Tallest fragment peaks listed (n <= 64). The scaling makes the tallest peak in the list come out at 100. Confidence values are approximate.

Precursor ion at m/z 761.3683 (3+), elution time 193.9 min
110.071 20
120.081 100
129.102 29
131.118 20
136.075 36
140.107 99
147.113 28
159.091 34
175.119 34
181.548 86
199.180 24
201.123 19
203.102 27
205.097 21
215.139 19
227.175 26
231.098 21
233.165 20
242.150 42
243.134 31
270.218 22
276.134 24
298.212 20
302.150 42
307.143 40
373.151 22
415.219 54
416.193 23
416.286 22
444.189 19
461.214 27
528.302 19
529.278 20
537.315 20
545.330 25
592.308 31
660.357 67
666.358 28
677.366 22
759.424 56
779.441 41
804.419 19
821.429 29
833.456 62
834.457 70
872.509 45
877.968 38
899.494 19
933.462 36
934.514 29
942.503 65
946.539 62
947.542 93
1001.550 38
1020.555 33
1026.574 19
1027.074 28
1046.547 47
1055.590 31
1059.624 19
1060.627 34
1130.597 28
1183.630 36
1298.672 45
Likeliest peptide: ATFLDAWEAM[Oxidation]EELVDEGLVK [0.90]
Molecular formula: C102H156N22O35S | Monoisotopic mass: 2281.0824 Da | Precursor error: +0.3 ppm | Backbone bonds with an ion: 8 of 19 | Taxon: Homo sapiens | Neutral mass: 2281.083 Da | Stretches of unproven order: A1-M10, G17-V19
Ions assigned: 120.081 immonium F | 129.102 y1-H2O | 147.113 y1 | 159.091 immonium W | 302.150 b3-H2O | 373.151 internal DAW | 416.286 y4 | 528.302 y5-NH3 | 545.330 y5 | 660.357 y6 | 759.424 y7 | 872.509 y8 | 1001.550 y9 | 1130.597 y10
Probable co-eluting peptide: FGANAILGVSLAVC[Carbamidomethyl]K/2 at m/z 760.42, with 205.097 b2 | 276.134 b3 | 307.143 y2 | 461.214 b5 | 677.366 y6 | 833.456 y8 | 946.539 y9 | 1059.624 y10

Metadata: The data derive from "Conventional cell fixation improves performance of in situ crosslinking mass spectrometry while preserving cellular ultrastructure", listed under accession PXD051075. Species listed for the study: Escherichia coli and Homo sapiens. Sample details: strain: A549; material: cells; treatment: no fixation; dose: 1 mM labeling reagent; time: 30 min labeling; medium: Ham's F-12K with 10% FBS. Digestion: trypsin. Which instrument and fragmentation? Orbitrap Eclipse and HCD.